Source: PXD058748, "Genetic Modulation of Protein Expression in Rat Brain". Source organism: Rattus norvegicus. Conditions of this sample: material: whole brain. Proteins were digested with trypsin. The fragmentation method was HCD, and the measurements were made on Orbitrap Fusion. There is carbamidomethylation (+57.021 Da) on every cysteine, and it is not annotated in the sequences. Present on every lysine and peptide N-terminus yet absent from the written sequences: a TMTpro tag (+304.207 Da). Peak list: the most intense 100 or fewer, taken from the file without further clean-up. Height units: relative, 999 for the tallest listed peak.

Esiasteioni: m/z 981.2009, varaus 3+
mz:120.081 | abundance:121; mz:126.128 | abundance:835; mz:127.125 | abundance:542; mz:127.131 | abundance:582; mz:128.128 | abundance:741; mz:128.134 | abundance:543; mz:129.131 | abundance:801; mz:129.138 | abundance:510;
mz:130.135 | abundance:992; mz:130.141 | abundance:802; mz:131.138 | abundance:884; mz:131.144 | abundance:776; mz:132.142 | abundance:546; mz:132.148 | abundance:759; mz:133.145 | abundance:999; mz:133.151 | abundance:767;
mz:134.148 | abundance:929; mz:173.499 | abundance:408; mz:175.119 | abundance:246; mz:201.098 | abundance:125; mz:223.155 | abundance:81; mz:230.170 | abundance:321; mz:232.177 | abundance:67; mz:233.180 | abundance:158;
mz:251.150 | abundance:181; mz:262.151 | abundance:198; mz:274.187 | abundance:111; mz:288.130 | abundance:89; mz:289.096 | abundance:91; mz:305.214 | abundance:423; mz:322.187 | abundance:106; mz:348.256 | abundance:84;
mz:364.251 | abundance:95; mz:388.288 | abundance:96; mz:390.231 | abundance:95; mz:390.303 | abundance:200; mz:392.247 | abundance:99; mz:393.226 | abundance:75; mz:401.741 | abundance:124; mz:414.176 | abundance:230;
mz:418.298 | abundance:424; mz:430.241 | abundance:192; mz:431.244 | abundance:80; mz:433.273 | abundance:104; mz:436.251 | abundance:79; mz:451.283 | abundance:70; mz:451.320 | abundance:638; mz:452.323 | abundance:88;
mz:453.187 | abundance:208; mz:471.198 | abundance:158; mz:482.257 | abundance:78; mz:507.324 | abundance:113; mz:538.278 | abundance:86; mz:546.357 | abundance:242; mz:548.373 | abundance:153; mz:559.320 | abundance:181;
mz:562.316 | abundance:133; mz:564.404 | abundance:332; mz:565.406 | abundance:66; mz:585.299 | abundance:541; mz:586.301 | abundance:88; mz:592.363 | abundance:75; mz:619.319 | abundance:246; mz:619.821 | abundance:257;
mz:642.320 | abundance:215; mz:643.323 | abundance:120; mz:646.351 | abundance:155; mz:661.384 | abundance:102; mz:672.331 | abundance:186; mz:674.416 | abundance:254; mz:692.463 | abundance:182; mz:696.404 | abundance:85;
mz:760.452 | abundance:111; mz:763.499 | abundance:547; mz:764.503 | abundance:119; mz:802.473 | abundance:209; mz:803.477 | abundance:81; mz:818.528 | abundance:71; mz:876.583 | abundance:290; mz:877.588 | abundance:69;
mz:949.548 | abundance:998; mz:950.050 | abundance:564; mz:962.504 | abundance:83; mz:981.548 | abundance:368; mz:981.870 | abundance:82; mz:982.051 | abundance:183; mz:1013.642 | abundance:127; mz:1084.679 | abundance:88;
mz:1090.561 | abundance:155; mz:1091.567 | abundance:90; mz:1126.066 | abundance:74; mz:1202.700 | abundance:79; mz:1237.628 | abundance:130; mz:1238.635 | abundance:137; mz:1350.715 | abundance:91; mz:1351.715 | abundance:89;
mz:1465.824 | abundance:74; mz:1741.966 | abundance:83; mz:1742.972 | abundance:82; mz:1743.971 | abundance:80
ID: LQQQCQFITDGYAAHLAQLK (99%)
Mods: only the fixed ones
Error: +1.1 ppm
Bond coverage: 15 of 19
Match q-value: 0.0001
Protein: Phosphatidylinositol transfer protein, membrane-associated 2 (Pitpnm2, A0A8I6AUE0)
Protein positions: 1273-1292
Taxon: Rattus norvegicus
Order not fixed by the main ion series: T9-A13
Ions assigned:
- 133.145: reporter ion
- 130.135: reporter ion
- 134.148: reporter ion
- 131.138: reporter ion
- 126.128: reporter ion
- 130.141: reporter ion
- 129.131: reporter ion
- 131.144: reporter ion
- 133.151: reporter ion
- 132.148: reporter ion
- 128.128: reporter ion
- 451.320: y1
- 127.131: reporter ion
- 763.499: y4
- 132.142: reporter ion
- 128.134: reporter ion
- 127.125: reporter ion
- 129.138: reporter ion
- 418.298: b1
- 305.214: cleaved tag
- 564.404: y2
- 876.583: y5
- 674.416: b3
- 546.357: b2
- 802.473: b4
- 390.303: a1
- 692.463: y3
- 1090.561: b6
- 1238.635: b7+i
- 1237.628: b7
- 1013.642: y6
- 120.081: immonium F
- 764.503: y4+i
- 507.324: y6^2
- 322.187: internal AHL
- 1350.715: b8
- 1091.567: b6+i
- 1351.715: b8+i
- 1084.679: y7
- 452.323: y1+i
- 962.504: b5
- 803.477: b4+i
- 393.226: internal AAHL
- 877.588: y5+i
- 565.406: y2+i